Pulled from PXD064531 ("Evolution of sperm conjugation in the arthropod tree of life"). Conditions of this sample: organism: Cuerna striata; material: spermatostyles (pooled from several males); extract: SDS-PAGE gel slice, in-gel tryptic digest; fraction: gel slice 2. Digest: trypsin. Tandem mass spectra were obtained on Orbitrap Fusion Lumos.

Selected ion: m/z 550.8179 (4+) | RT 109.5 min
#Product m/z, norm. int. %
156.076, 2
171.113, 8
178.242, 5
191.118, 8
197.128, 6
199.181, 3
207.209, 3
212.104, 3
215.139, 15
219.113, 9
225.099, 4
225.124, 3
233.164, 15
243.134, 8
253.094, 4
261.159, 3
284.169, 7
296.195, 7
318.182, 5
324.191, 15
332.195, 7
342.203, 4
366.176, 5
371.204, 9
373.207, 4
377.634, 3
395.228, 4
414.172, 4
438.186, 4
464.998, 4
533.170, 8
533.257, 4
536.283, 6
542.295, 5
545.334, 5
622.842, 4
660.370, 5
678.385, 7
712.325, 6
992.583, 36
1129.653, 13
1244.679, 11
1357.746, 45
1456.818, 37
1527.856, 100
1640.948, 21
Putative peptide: ELVAFIAVLDHPNLALLSHK [99%]
Modifications: none
Monoisotopic mass: 2199.2416 Da
Precursor mass error: +0.4 ppm
Matched intensity: 83%
Precursor neutral mass: 2199.242 Da
Stretches of unproven order: E1-L2, A4-F5, P12-L17, H19-K20
Fragment annotation:
| m/z | ion |
|---|---|
| 1527.856 | y14 |
| 1357.746 | y12 |
| 1456.818 | y13 |
| 992.583 | y9 |
| 1640.948 | y15 |
| 233.164 | internal-FI-CO |
| 215.139 | a2 |
| 324.191 | b3-H2O |
| 1129.653 | y10 |
| 1244.679 | y11 |
| 219.113 | internal-AF |
| 371.204 | y3 |
| 191.118 | internal-AF-CO |
| 171.113 | internal-VA |
| 243.134 | b2 |
| 332.195 | internal-AFI |
| 284.169 | y2 |
| 366.176 | internal-LDH |
| 318.182 | internal-VAF |
| 542.295 | b5-H2O |
| 622.842 | y11++ |
| 342.203 | b3 |
| 395.228 | b4-H2O |
| 225.099 | internal-SH |
| 253.094 | internal-DH |
| 261.159 | internal-FI |
| 225.124 | b2-H2O |
| 212.104 | internal-PN |